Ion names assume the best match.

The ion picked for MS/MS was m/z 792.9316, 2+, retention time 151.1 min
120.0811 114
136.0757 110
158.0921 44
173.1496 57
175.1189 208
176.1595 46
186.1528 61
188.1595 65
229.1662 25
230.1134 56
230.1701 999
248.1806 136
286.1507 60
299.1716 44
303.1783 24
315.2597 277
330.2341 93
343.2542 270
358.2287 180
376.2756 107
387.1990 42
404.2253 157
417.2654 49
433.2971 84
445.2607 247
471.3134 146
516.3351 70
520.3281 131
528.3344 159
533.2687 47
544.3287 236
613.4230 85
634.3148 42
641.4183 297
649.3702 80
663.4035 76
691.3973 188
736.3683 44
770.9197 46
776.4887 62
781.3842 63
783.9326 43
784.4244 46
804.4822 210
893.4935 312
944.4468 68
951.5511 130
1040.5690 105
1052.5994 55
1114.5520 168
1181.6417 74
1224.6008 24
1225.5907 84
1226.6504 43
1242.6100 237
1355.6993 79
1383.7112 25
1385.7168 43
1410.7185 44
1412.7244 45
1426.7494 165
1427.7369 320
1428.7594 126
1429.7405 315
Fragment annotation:
y1: 175.1189
y2: 303.1783
y3: 404.2253
y4: 533.2687
y5: 634.3148
y6: 781.3842
y7: 944.4468
y9: 1114.5520
y10: 1242.6100
b1: 343.2542
b2: 471.3134
b3: 528.3344
b4: 641.4183
b5: 804.4822
b6: 951.5511
b7: 1052.5994
b8: 1181.6417
y1-NH3: 158.0921
y2-NH3: 286.1507
y3-NH3: 387.1990
y10-H2O: 1224.6008
y10-NH3: 1225.5907
a1: 315.2597
a4: 613.4230
a5: 776.4887
precursor-H2O++: 783.9326
precursor-NH3++: 784.4244
internal TQ: 230.1134
internal QGL: 299.1716
imm(F): 120.0811
imm(Y): 136.0757
intact tag: 230.1701
Proposed peptides:
  [TMT6plex]-IQGLYFTETQR: 0.99
Mass error: -1.5 ppm
Matched intensity: 55%
Source protein: Laminin subunit alpha-3 (LAMA3, Q16787)
Location: 1618-1628
Organism: Homo sapiens
Observed mass: 1583.849 Da
Residues whose order the peaks leave open: none

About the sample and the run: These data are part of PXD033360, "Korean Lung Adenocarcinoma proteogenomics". The material is from Homo sapiens. Experimental condition: material: lung tissue; clinical group: never-smoker lung adenocarcinoma without EGFR or ALK alteration; extract: tryptic peptides, high-pH reversed-phase fraction, global proteome; fraction: 12. Digestion was done with trypsin. MS/MS on Q Exactive, fragmentation by HCD.